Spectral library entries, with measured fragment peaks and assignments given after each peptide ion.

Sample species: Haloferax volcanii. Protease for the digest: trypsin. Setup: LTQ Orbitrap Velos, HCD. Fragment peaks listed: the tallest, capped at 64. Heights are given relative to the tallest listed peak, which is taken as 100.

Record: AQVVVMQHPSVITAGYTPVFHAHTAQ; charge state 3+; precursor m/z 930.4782
110.07  33 <immonium H> | 130.05  6 <y1-NH3> | 136.08  27 <immonium Y> | 147.08  11 <y1> | 166.05  9 | 169.13  10 <internal-PV-CO> | 171.15  7 <internal-VV-CO> | 175.12  4 |
183.08  29 <b2-NH3> | 193.10  4 | 197.13  7 <internal-PV> | 199.14  10 <internal-VV> | 200.10  100 <b2> | 209.10  9 <internal-HA> | 235.12  7 <internal-HP> | 239.11  7 <internal-HT> |
260.11  5 <internal-MQ> | 266.15  5 <internal-PSV-H2O> | 282.14  4 <b3-NH3> | 284.16  6 <internal-PSV> | 298.21  6 <internal-VVV> | 299.17  52 <b3> | 310.15  6 <internal-AHT> | 356.17  5 <internal-FHA> |
370.25  4 <a4> | 397.17  10 <internal-MQH> | 398.24  21 <b4> | 438.21  6 <y4-H2O> | 453.26  4 | 456.22  17 <y4> | 468.24  6 | 481.25  6 <internal-PVFH> |
483.23  4 | 496.23  6 <internal-VMQH> | 497.31  8 <b5> | 504.26  5 <y9^2> | 527.26  10 <y5> | 552.29  9 <internal-PVFHA> | 567.31  7 | 595.30  6 |
661.36  6 | 664.32  12 <y6> | 680.32  5 | 689.35  8 <internal-PVFHAH> | 694.37  6 | 772.39  5 | 779.39  4 | 790.40  8 |
811.38  12 <y7> | 861.44  6 | 865.47  4 <a8> | 873.43  4 | 878.46  6 | 892.46  5 | 893.47  10 <b8> | 921.94  4 |
975.51  6 | 989.50  5 <y9-H2O> | 1007.51  26 <y9> | 1108.56  7 <y10> | 1121.57  4 | 1176.62  5 <b11> | 1328.65  5 <y12> | 1896.98  5
How sure: confident